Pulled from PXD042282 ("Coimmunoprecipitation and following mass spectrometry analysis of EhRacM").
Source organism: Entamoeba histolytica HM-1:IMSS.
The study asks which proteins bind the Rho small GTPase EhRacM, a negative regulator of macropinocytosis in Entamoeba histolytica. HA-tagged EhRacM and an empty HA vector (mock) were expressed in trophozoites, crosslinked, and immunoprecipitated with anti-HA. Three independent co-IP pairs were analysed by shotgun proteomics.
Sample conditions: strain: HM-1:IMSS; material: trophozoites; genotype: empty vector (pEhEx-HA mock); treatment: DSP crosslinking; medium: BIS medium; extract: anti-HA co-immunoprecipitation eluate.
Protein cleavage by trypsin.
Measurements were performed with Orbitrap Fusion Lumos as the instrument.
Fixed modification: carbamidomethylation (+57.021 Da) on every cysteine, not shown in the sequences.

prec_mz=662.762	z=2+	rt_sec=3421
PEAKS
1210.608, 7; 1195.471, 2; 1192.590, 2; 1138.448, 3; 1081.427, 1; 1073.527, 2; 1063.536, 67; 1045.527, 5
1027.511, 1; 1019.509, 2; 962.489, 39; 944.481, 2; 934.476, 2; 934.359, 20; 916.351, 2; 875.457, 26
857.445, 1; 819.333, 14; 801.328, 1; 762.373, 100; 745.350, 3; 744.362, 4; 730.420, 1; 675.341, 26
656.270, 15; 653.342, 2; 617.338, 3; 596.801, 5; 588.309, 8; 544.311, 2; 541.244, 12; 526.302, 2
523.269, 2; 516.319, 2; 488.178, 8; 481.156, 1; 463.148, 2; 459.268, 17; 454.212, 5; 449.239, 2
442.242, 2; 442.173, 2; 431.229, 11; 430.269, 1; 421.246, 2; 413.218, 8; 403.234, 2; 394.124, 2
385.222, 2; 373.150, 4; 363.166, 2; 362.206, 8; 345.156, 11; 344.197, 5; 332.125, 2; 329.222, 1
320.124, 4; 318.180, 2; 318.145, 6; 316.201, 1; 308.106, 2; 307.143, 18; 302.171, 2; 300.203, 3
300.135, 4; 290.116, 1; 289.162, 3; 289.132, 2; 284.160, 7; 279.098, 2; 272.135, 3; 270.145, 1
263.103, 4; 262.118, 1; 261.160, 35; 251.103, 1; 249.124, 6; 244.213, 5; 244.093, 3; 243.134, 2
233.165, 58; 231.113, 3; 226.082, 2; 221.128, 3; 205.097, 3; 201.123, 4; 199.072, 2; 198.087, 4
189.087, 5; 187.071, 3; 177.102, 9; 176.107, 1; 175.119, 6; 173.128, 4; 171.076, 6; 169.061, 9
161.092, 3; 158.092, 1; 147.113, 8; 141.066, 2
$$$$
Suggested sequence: EGGFDYDSFCK
Confidence in the match: 0.99
Other candidates: n/a
Cleavages seen: 10 of 10
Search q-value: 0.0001
Observed mass: 1323.509 Da
Residues whose order the peaks leave open: none
Marked peaks:
y7 934.359
y2 307.143
y5 656.270
y6 819.333
y4 541.244
b2-H2O 169.061
y1 147.113
b5-H2O 488.178
y3 454.212
b4-H2O 373.150
y5-NH3(2+) 320.124
y9 1138.448
b2 187.071
b3 244.093
y2-H2O 289.132
y7-H2O 916.351
y10 1195.471
b3-H2O 226.082
y2-NH3 290.116
y8 1081.427
y6-H2O 801.328